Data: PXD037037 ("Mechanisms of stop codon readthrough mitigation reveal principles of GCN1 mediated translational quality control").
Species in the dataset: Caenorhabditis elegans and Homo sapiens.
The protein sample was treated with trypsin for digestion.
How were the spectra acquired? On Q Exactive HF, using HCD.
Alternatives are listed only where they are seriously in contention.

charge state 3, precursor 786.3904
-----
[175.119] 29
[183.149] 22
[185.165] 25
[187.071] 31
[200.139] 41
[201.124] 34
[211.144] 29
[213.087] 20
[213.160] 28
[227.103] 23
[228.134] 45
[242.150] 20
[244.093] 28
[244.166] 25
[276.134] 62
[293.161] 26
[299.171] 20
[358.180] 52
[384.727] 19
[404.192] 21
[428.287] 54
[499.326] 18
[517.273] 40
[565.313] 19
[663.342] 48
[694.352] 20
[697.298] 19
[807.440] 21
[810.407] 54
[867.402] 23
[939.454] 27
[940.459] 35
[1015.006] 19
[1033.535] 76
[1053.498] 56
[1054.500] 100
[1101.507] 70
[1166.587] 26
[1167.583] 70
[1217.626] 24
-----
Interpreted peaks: a2+ (183.149) | b2+ (211.144) | y8++ (517.273) | y4+ (565.313) | y5+ (694.352) | b6+ (697.298) | y6+ (807.440) | b8+ (867.402) | y8+ (1033.535)
Ranked matches:
1. IPDPC(+57.02)NIGLNETPEIENR(+0.98)FK, possible, 55%
2. IPDPC(+57.02)NIGLNETPEIEN(+0.98)RFK, unlikely, 10%
Precursor neutral mass: 2356.149 Da